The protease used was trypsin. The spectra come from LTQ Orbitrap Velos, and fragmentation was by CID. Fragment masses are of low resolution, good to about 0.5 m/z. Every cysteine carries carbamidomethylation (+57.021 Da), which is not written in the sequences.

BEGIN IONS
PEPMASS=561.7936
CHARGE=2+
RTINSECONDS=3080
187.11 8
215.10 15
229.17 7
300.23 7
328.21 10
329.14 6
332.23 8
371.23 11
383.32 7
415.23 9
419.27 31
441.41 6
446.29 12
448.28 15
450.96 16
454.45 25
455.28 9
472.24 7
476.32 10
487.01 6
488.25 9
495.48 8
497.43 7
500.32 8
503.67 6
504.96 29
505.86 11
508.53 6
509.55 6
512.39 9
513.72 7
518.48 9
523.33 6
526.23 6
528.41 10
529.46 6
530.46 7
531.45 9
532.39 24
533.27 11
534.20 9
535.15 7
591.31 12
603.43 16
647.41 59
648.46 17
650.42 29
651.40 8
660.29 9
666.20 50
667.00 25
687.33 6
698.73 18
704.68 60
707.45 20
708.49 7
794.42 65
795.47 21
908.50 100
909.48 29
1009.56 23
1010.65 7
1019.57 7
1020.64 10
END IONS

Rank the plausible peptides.
ITNFDISNAK - confident, 99%

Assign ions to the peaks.
332.23 = y3; 419.27 = y4; 532.39 = y5; 647.41 = y6; 794.42 = y7; 908.50 = y8; 1009.56 = y9; 215.10 = b2; 476.32 = b4; 591.31 = b5; 687.33 = b6-NH3; 187.11 = a2; 448.28 = a4; 533.27 = y5 iso1; 648.46 = y6 iso1; 795.47 = y7 iso1; 909.48 = y8 iso1; 1010.65 = y9 iso1

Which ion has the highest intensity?
That's y8 at m/z 908.50, in other words the last 8 residues (NFDISNAK), charge 1+.

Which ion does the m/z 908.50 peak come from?
Peak at m/z 908.50, assigned y8: the last 8 residues (NFDISNAK), charge 1+.